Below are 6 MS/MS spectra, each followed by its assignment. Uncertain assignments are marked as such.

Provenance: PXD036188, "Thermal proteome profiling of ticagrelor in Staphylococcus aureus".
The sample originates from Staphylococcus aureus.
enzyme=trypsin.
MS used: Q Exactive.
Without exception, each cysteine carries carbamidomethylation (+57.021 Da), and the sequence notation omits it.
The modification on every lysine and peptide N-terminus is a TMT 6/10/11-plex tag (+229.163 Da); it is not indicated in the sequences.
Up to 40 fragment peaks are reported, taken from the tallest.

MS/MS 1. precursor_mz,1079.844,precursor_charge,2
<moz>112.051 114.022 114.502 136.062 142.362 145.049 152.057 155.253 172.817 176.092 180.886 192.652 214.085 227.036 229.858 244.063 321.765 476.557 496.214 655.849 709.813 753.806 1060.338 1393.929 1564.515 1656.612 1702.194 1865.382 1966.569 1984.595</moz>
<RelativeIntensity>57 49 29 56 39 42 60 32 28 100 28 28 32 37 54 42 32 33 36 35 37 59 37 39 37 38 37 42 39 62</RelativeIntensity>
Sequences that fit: no peptide assigned

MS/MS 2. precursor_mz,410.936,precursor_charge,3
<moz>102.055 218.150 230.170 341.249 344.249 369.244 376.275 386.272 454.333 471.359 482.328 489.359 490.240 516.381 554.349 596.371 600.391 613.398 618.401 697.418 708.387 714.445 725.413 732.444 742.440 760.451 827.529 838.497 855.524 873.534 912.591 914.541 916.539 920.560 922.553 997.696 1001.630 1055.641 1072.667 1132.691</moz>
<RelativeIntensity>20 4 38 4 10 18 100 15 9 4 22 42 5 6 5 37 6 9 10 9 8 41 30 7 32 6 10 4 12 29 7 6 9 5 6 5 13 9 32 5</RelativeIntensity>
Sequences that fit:
- RVGAELK 35%
- RVGEALK 15%
Two adjacent residues could be the other way round.
Peaks accounted for (best match):
* 376.275 = y1
* 489.359 = y2
* 618.401 = y3
* 386.272 = b1
* 613.398 = b4
* 742.440 = b5
* 855.524 = b6
* 600.391 = y3-H2O
* 596.371 = b4-NH3
* 725.413 = b5-NH3
* 838.497 = b6-NH3
* 714.445 = a5
* 827.529 = a6
* 102.055 = imm(E)
* 230.170 = tag ion

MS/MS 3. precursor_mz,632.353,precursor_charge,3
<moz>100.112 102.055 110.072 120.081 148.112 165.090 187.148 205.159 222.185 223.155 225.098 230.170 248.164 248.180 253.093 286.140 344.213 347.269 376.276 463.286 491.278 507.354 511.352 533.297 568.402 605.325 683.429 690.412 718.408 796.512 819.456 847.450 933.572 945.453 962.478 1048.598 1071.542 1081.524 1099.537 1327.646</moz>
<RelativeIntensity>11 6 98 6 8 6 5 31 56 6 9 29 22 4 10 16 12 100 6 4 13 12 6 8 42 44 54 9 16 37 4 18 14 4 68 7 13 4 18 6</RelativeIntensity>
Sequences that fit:
- NFINETMRFHK 45%
Peaks accounted for:
* 376.276 = y1
* 1048.598 = y6
* 344.213 = b1
* 491.278 = b2
* 718.408 = b4
* 847.450 = b5
* 463.286 = a2
* 690.412 = a4
* 819.456 = a5
* 102.055 = imm(E)
* 110.072 = imm(H)
* 120.081 = imm(F)
* 230.170 = tag ion

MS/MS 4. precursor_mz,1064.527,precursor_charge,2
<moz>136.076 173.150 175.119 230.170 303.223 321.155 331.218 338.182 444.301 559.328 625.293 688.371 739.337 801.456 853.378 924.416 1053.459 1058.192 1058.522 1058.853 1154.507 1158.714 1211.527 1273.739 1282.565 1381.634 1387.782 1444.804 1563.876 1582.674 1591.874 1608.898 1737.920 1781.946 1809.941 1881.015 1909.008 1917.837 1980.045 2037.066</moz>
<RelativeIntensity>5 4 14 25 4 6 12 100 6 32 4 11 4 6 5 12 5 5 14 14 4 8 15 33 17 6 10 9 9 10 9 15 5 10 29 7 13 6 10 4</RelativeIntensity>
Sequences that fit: no reliable match

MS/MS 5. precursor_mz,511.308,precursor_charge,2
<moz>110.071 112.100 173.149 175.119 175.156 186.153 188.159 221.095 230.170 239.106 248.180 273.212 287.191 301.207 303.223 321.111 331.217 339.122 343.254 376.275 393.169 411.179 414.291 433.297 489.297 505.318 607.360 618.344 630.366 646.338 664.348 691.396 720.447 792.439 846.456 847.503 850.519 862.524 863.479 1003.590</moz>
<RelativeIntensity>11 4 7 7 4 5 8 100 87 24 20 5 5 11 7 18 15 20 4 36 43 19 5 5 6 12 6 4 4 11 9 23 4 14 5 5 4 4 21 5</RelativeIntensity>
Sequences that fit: no reliable match

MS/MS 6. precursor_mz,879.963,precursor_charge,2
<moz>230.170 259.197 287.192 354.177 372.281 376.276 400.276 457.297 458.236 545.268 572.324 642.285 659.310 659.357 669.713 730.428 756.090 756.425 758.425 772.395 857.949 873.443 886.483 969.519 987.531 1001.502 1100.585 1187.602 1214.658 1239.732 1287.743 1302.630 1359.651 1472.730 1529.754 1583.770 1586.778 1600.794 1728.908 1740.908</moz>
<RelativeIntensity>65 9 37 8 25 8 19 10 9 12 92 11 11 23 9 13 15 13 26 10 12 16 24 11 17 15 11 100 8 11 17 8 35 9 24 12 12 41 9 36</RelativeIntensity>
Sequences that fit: unknown